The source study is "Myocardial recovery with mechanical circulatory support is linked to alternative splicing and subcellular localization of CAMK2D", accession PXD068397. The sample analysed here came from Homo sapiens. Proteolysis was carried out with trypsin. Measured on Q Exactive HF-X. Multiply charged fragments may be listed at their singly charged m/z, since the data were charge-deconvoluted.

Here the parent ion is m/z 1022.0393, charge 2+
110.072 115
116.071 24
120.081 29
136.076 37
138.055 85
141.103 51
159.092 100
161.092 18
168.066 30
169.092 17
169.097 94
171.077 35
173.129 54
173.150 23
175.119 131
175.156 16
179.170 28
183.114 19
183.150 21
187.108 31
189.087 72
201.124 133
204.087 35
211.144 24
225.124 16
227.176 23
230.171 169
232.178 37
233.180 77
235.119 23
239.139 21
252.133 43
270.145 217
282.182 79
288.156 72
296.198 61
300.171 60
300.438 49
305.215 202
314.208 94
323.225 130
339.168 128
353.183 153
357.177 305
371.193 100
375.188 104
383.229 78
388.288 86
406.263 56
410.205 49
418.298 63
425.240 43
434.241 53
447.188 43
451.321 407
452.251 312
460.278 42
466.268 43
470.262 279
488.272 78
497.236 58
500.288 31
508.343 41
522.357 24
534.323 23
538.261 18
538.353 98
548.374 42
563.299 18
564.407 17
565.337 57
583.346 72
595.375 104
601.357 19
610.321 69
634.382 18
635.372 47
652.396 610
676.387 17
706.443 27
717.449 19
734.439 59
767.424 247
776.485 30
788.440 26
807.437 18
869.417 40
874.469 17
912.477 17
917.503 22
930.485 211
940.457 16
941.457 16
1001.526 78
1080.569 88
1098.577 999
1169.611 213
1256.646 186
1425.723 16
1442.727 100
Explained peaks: 451.32 = y1; 538.35 = y2; 595.38 = y3; 652.40 = y4; 767.42 = y5; 930.49 = y6; 1001.53 = y7; 1098.58 = y8; 1169.61 = y9; 1256.65 = y10; 1442.73 = y11; 189.09 = b2; 288.16 = b3; 375.19 = b4; 488.27 = b5; 601.36 = b6; 874.47 = b8; 634.38 = y4-H2O; 635.37 = y4-NH3; 912.48 = y6-H2O; 1080.57 = y8-H2O; 171.08 = b2-H2O; 270.15 = b3-H2O; 357.18 = b4-H2O; 470.26 = b5-H2O; 583.35 = b6-H2O; 161.09 = a2; 460.28 = a5; 141.10 = internal-AP-CO; 169.10 = internal-AP; 173.13 = internal-TV-CO; 183.11 = internal-TV-H2O; 187.11 = internal-VS; 201.12 = internal-TV; 227.18 = internal-LI; 296.20 = internal-SLI-H2O; 300.17 = internal-IW; 314.21 = internal-SLI; 447.19 = internal-PAYD; 500.29 = internal-SLIW; 136.08 = Y immonium; 159.09 = W immonium; 305.22 = intact tag
Peptide: STVSLIWSAPAYDGGSK(+304.21) - very strong
Modifications: a TMTpro tag on K17; Molecular formula: C86[13C]7H144N20[15N]2O29; Monoisotopic mass: 2042.0645 Da; Intensity explained: 65%; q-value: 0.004; Source protein: Titin (TTN, Q8WZ42)